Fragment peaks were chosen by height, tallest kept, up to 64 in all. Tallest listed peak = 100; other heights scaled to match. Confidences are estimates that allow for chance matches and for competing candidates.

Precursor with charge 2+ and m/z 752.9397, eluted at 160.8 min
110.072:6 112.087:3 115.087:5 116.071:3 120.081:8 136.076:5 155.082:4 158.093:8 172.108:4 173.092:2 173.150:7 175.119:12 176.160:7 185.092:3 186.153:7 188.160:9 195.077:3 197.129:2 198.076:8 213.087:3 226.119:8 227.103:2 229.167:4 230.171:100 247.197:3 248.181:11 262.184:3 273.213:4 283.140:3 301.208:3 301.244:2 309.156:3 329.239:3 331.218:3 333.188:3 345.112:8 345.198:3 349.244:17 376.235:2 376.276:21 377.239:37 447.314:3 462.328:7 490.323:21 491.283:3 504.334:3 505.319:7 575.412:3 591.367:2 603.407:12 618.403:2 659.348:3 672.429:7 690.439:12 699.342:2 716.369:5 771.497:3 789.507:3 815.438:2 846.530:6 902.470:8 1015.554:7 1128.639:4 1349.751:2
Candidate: [+229.1629]-FLLSVGPQTTGR (very strong)
PTMs: a TMT 6/10/11-plex tag on the N-terminus
Formula: C65[13C]4H114N17[15N]O19
Fragment ions:
110.072 6 ?
112.087 3 R-NH3 immonium
115.087 5 ?
116.071 3 ?
120.081 8 F immonium
136.076 5 ?
155.082 4 ?
158.093 8 y1-NH3+
172.108 4 ?
173.092 2 ?
173.150 7 ?
175.119 12 y1+
176.160 7 ?
185.092 3 ?
186.153 7 ?
188.160 9 ?
195.077 3 ?
197.129 2 ?
198.076 8 ?
213.087 3 ?
226.119 8 ?
227.103 2 ?
229.167 4 ?
230.171 100 tag ion
247.197 3 ?
248.181 11 ?
262.184 3 ?
273.213 4 ?
283.140 3 int. GPQ
301.208 3 ?
301.244 2 ?
309.156 3 ?
329.239 3 ?
331.218 3 ?
333.188 3 y3+
345.112 8 ?
345.198 3 ?
349.244 17 a1+
376.235 2 ?
376.276 21 ?
377.239 37 b1+
447.314 3 ?
462.328 7 a2+
490.323 21 b2+
491.283 3 ?
504.334 3 ?
505.319 7 ?
575.412 3 a3+
591.367 2 ?
603.407 12 b3+
618.403 2 ?
659.348 3 y6+
672.429 7 b4-H2O+
690.439 12 b4+
699.342 2 y7-NH3+
716.369 5 y7+
771.497 3 b5-H2O+
789.507 3 b5+
815.438 2 y8+
846.530 6 b6+
902.470 8 y9+
1015.554 7 y10+
1128.639 4 y11+
1349.751 2 ?

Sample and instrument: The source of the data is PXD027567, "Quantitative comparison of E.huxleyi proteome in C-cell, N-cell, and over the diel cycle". Taxonomy: Emiliania huxleyi. The protein sample was treated with trypsin for digestion. Tandem mass spectra were obtained on Q Exactive HF by means of HCD fragmentation.